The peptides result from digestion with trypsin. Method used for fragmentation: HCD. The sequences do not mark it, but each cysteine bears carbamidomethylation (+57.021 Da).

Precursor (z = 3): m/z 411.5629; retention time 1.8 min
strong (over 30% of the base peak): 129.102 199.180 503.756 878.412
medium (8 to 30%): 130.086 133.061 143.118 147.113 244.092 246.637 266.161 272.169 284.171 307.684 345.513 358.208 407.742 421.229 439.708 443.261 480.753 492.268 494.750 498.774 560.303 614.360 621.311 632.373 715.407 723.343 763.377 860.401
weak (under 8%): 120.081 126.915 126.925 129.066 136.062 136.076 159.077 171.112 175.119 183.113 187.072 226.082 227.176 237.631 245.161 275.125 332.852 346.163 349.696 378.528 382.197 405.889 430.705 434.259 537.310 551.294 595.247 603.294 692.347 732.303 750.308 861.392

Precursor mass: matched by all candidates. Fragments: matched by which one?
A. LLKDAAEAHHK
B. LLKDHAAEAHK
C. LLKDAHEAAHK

The answer is A, LLKDAAEAHHK. Compare the matched b and y ions: 14 for A, 9 for B and 10 for C.

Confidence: 0.99
Peaks accounted for: 129.102 is y1-H2O | 130.086 is y1-NH3 | 147.113 is y1 | 159.077 is int. DA-CO | 187.072 is int. DA | 199.180 is a2 | 227.176 is b2 | 246.637 is y4^2+ | 266.161 is y2-H2O | 275.125 is int. HH | 284.171 is y2 | 346.163 is int. AHH | 382.197 is y7^2+ | 405.889 is p-NH3^3+ | 421.229 is y3 | 430.705 is y8-H2O^2+ | 439.708 is y8^2+ | 492.268 is y4 | 494.750 is y9-H2O^2+ | 503.756 is y9^2+ | 551.294 is y10-H2O^2+ | 560.303 is y10^2+ | 603.294 is y5-H2O | 621.311 is y5 | 692.347 is y6 | 763.377 is y7 | 860.401 is y8-H2O | 861.392 is y8-NH3 | 878.412 is y8